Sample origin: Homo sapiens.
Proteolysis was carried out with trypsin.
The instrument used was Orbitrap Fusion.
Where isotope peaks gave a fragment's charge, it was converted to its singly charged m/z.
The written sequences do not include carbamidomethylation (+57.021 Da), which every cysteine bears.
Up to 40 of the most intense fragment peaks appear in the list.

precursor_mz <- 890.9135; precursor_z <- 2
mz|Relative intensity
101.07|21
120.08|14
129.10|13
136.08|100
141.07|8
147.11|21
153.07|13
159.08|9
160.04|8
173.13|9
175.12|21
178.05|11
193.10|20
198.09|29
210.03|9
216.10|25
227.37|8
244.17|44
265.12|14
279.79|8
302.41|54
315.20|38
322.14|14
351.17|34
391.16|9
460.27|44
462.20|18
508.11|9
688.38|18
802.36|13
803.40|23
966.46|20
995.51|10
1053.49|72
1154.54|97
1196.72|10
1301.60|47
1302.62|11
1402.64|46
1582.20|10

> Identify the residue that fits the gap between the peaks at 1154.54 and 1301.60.
Gap 147.06: phenylalanine (F), residue mass 147.07.

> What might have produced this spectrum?
1. ASGYTFTSYDIN(deam)WVR - confident, 98%

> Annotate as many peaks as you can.
Imm-Y = 136.08; y9 = 1154.54; y8 = 1053.49; y10 = 1301.60; y11 = 1402.64; y3 = 460.27; b3-H2O = 198.09; b3 = 216.10; y6 = 803.40; y1 = 175.12; y7 = 966.46; y5 = 688.38; b5-H2O = 462.20; Imm-F = 120.08; int GYT = 322.14; int YT = 265.12; b2 = 159.08; b2-H2O = 141.07